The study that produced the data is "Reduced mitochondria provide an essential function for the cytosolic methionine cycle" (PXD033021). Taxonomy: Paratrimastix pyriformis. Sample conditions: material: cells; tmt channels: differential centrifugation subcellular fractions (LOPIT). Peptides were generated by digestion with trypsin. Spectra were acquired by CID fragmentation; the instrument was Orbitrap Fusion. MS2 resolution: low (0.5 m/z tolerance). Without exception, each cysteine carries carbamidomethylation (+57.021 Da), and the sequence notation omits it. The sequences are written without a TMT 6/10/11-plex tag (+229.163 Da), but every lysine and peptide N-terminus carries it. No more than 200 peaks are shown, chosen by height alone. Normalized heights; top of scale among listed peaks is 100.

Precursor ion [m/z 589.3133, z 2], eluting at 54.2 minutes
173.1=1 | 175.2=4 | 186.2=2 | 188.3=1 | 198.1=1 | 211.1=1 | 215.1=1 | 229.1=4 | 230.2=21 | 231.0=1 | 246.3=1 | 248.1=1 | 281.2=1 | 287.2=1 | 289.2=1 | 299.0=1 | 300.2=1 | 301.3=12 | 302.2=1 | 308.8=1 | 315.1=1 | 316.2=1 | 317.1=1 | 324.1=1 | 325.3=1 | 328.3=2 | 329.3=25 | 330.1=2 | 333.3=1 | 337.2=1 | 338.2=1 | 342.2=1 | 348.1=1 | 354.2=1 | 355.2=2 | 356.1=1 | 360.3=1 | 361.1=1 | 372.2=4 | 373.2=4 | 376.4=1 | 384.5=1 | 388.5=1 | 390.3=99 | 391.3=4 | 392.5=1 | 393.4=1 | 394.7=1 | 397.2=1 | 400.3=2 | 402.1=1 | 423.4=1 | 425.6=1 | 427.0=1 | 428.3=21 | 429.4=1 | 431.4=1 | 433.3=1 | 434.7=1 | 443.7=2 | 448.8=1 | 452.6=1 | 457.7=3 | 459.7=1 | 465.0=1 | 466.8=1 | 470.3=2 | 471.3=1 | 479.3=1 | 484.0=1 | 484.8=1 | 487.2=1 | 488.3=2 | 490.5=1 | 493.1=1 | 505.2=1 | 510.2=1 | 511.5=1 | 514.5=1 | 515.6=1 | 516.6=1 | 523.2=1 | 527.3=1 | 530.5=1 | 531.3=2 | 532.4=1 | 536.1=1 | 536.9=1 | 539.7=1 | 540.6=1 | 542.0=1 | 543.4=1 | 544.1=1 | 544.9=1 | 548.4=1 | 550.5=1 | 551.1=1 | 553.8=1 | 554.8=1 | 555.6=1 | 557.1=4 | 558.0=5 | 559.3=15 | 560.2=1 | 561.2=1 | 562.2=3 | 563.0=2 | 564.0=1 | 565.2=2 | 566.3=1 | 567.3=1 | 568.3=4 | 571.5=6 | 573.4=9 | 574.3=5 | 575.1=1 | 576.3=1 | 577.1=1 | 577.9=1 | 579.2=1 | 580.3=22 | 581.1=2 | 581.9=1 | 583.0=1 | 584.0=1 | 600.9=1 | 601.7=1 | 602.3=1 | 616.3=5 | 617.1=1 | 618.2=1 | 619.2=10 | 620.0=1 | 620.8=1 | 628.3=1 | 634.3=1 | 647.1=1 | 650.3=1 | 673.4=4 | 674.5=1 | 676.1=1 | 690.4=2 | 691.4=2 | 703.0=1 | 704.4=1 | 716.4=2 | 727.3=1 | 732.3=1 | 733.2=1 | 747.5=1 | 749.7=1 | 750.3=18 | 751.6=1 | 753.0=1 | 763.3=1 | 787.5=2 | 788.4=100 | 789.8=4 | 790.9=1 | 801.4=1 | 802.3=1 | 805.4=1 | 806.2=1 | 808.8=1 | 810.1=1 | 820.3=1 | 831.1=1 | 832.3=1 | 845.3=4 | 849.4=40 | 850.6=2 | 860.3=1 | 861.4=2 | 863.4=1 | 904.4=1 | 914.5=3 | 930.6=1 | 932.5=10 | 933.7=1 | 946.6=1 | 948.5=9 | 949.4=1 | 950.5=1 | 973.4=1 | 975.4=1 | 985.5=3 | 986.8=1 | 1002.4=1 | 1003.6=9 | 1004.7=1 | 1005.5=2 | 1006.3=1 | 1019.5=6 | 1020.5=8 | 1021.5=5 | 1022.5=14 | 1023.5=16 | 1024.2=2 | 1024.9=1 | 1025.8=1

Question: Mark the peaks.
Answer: 175.2 y1 | 229.1 y2-NH3 | 301.3 a1 or y7-H2O++ | 329.3 b1 | 372.2 y4-H2O | 373.2 y4-NH3 | 390.3 y4 | 391.3 y4 13C | 400.3 a2 | 428.3 b2 | 429.4 b2 13C | 531.3 a3 | 559.3 b3 | 560.2 b3 13C | 562.2 y6 | 580.3 parent-H2O++ | 616.3 b4 | 617.1 b4 13C | 619.2 y7 | 673.4 b5 | 674.5 b5 13C | 750.3 y8 | 788.4 b6 | 845.3 b7 | 849.4 y9 | 914.5 b8-H2O | 932.5 b8 | 985.5 b9-H2O | 1003.6 b9 | 1004.7 b9 13C

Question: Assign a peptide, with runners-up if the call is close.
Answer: {"VVMGGDGSAR": "99%"}

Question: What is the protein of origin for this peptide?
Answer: RNA helicase (PAPYR_24, A0ABQ8UVD2), residues 808 to 817.

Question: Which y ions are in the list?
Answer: y1, y4, y6, y7, y8 and y9.

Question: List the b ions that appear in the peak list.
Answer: b1, b2, b3, b4, b5, b6, b7, b8 and b9.